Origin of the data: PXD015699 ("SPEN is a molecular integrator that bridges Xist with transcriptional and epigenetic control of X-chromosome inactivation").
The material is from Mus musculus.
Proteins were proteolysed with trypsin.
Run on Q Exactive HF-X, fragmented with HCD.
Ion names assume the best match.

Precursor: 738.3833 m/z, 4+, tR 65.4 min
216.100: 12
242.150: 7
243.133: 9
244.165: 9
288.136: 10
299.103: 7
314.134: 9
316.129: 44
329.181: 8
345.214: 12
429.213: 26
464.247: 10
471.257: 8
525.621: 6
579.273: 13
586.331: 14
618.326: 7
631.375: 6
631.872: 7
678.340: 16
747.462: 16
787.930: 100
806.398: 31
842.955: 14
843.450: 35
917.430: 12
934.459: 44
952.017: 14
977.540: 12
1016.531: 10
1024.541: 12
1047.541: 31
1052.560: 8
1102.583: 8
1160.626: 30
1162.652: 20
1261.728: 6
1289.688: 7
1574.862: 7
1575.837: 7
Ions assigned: 216.10 -> int. SQ | 242.15 -> int. LQ | 314.13 -> int. PTD | 329.18 -> b3+ | 471.26 -> b5+ | 525.62 -> y14+++ | 618.33 -> b6+ | 631.38 -> y11++ | 631.87 -> y11++ M+1 | 747.46 -> y6+ | 787.93 -> y14++ | 842.96 -> y15-H2O++ | 843.45 -> y15-NH3++ | 952.02 -> y17++ | 977.54 -> y8+ | 1016.53 -> y18++ | 1102.58 -> y20++ | 1162.65 -> y10+ | 1261.73 -> y11+ | 1574.86 -> y14+
Best candidate: LSQAAFETAESLQPTDVGKETPFSLKR
Chance of being right: 90%
Competing matches: n/a
Mods: none; Chemical formula: C130H208N34O44; Monoisotopic mass: 2949.5084 Da; Matched intensity: 47%; From protein: Vertnin (Vrtn, Q3SYK4); Protein positions: 458-484; Order taken from the database: L1-Q3, T8-A9, S11-Q13, P14-D16, G18-K19, E20-T21, P22-R27
Probable co-eluting peptide: WELLQQVDTSTR, 2+, precursor 738.38. Ions: 316.13 -> b2+ | 429.21 -> b3+ | 464.25 -> y4+ | 579.27 -> y5+ | 678.34 -> y6+ | 806.40 -> y7+ | 934.46 -> y8+ | 1047.54 -> y9+ | 1160.63 -> y10+